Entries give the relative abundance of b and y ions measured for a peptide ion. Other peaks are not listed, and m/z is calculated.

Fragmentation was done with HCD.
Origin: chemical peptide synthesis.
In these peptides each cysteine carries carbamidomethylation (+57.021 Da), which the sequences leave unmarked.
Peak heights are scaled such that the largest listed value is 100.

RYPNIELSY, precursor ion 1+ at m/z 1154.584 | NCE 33
269.113 6 y2
320.172 53 b2
417.224 8 b3
511.240 3 y4
531.267 27 b4
644.352 15 b5
773.394 100 b6
835.420 26 y7
886.478 20 b7
973.510 41 b8
998.483 22 y8

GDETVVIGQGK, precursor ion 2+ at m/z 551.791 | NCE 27
147.113 2 y1
173.056 18 b2
204.134 10 y2
302.098 12 b3
332.193 4 y3
389.214 52 y4
403.146 15 b4
502.214 12 b5
502.298 44 y5
601.367 100 y6
700.435 36 y7
714.367 3 b7
801.483 29 y8
930.525 5 y9

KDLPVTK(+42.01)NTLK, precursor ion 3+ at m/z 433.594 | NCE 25
147.113 13 y1
227.637 5 b4^2
244.129 1 b2
260.197 3 y2
323.200 4 y5^2
327.695 3 b6^2
357.213 32 b3
361.245 5 y3
373.724 24 y6^2
454.266 72 b4
475.287 27 y4
520.293 2 b9^2
553.334 36 b5
645.393 44 y5
654.382 6 b6
746.441 100 y6
845.509 4 y7
1039.578 1 b9

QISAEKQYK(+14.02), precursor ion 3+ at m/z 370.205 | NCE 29
161.128 19 y1
242.150 1 b2
290.676 12 y4^2
324.192 35 y2
355.198 13 y5^2
390.716 32 y6^2
434.232 100 y7^2
452.250 41 y3
490.774 4 y8^2
580.345 31 y4
709.388 27 y5
780.425 5 y6
867.457 8 y7

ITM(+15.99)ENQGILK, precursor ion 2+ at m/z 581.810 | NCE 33
147.113 43 y1
215.139 35 b2
260.197 53 y2
362.174 3 b3
373.281 7 y3
430.302 29 y4
474.745 24 y8^2
491.217 2 b4
525.268 44 y9^2
558.361 14 y5
605.260 2 b5
672.404 44 y6
790.340 8 b7
801.446 100 y7
903.424 4 b8
948.482 65 y8
1049.530 36 y9

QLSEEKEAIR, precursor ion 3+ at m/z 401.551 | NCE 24
175.119 9 y1
242.150 1 b2
288.203 9 y2
308.692 9 y5^2
359.240 21 y3
373.214 18 y6^2
437.735 9 y7^2
458.225 1 b4
481.251 100 y8^2
488.283 31 y4
537.793 13 y9^2
616.378 7 y5
745.420 7 y6

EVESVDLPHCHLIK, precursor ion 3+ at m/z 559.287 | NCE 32
147.113 25 y1
229.118 19 b2
260.197 16 y2
358.161 3 b3
373.281 5 y3
404.218 25 y6^2
445.193 2 b4
452.745 99 y7^2
509.287 41 y8^2
510.340 8 y4
544.261 2 b5
566.800 62 y9^2
616.334 31 y10^2
659.850 59 y11^2
670.370 19 y5
724.372 36 y12^2
773.906 3 y13^2
807.429 17 y6
904.482 100 y7
1017.566 8 y8
1132.593 14 y9

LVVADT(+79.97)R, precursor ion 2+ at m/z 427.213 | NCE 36
175.119 93 y1
213.160 100 b2
542.197 35 y4
641.265 48 y5
740.334 9 y6

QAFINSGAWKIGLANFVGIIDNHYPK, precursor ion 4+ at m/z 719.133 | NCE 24
200.103 8 b2
244.166 5 y2
347.171 4 b3
407.229 3 y3
443.725 1 y7^2
528.777 4 y9^2
578.311 4 y10^2
633.688 1 y17^3
651.846 1 y11^2
658.331 1 y5
695.714 3 y18^3
708.867 4 y12^2
719.393 100 y19^3
738.400 7 y20^3
744.386 4 y13^2
767.411 15 y21^3
773.358 5 y6
786.420 4 b15^2
800.928 3 y14^2
805.425 36 y22^3
829.438 11 y15^2
843.120 11 y23^3
859.954 1 b16^2
885.981 7 y16^2
892.143 12 y24^3
915.822 3 y25^3
950.028 1 y17^2
999.526 1 y8
1056.547 11 y9

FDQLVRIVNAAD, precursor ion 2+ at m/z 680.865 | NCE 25
134.045 9 y1
205.082 31 y2
263.103 10 b2
276.119 14 y3
380.211 3 b6^2
390.162 19 y4
391.161 31 b3
436.753 6 b7^2
486.287 5 b8^2
489.230 6 y5
504.245 17 b4
543.309 45 b9^2
549.817 4 y10^2
578.827 100 b10^2
602.314 3 y6
603.314 8 b5
614.346 19 b11^2
758.416 27 y7
759.415 22 b6
857.484 26 y8
872.499 20 b7
970.568 16 y9
971.567 63 b8
1085.610 27 b9
1098.627 6 y10
1156.647 31 b10
1213.654 3 y11
1227.684 2 b11

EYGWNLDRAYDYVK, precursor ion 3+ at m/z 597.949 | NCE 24
147.113 4 y1
246.181 1 y2
293.113 3 b2
409.245 5 y3
457.740 4 y7^2
515.254 14 y8^2
524.271 2 y4
571.796 22 y9^2
628.817 100 y10^2
687.335 2 y5
721.857 13 y11^2
750.367 63 y12^2
758.372 1 y6
831.899 3 y13^2

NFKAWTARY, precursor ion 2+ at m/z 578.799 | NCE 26
262.119 19 b2
390.214 8 b3
409.219 6 y3
448.243 53 y7^2
461.251 22 b4
488.262 11 b8^2
510.267 17 y4
521.777 22 y8^2
647.330 3 b5
696.346 53 y5
767.383 100 y6
895.478 42 y7

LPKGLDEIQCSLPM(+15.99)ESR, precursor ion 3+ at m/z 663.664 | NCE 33
175.119 10 y1
211.144 6 b2
262.151 15 y2
318.145 32 y5^2
339.239 3 b3
374.687 3 y6^2
377.211 5 b7^2
391.194 7 y3
396.261 3 b4
433.753 3 b8^2
497.782 7 b9^2
509.345 3 b5
538.229 7 y4
624.372 8 b6
635.282 100 y5
748.366 12 y6
753.414 49 b7
835.398 21 y7
866.498 22 b8
994.557 9 b9
1123.487 3 y9
1241.620 5 b11

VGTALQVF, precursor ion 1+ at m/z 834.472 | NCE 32
166.086 73 y1
258.145 45 b3
265.155 12 y2
329.182 77 b4
393.213 30 y3
442.266 88 b5
570.325 100 b6
669.393 40 b7